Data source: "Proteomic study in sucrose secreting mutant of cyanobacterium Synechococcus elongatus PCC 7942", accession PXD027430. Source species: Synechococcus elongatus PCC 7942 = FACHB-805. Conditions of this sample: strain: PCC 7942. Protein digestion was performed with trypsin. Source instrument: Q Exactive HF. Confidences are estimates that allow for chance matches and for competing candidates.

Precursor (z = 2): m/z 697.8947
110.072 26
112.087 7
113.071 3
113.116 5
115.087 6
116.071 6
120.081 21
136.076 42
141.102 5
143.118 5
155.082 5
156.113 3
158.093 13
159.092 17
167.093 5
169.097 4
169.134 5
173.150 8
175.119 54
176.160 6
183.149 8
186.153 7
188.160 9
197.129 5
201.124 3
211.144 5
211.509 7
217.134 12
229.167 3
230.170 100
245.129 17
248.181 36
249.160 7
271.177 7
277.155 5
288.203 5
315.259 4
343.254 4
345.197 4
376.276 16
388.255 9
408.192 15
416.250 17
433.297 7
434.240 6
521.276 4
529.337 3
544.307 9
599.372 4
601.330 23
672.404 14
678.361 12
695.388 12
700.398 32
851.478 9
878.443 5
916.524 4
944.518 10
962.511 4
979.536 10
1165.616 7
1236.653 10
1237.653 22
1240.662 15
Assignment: [TMT6plex]-WQGVPFYLR
ID confidence: 99%
Alternatives: none
Chemical formula: C66[13C]4H100N15[15N]O14
Precursor mass error: +2.8 ppm
Bonds covered: 7 of 8
Protein match: Glucose-6-phosphate 1-dehydrogenase (zwf, P29686)
Observed mass: 1393.775 Da
Order not fixed by the main ion series: P5-F6
Assigned peaks: {"112.087": "Imm-R-NH3", "120.081": "Imm-F", "136.076": "Imm-Y", "158.093": "y1-NH3", "159.092": "Imm-W", "169.134": "internal-VP-CO", "175.119": "y1", "197.129": "internal-VP", "217.134": "internal-PF-CO", "230.170": "cleaved tag", "245.129": "internal-PF", "249.160": "internal-YL-CO", "271.177": "y2-NH3", "277.155": "internal-YL", "288.203": "y2", "388.255": "a1", "408.192": "internal-PFY", "416.250": "b1", "434.240": "y3-NH3", "521.276": "internal-PFYL", "544.307": "b2", "601.330": "b3", "672.404": "a4", "678.361": "y5-NH3", "695.388": "y5", "700.398": "b4", "851.478": "y7", "916.524": "a6", "944.518": "b6", "962.511": "y8-NH3", "979.536": "y8"}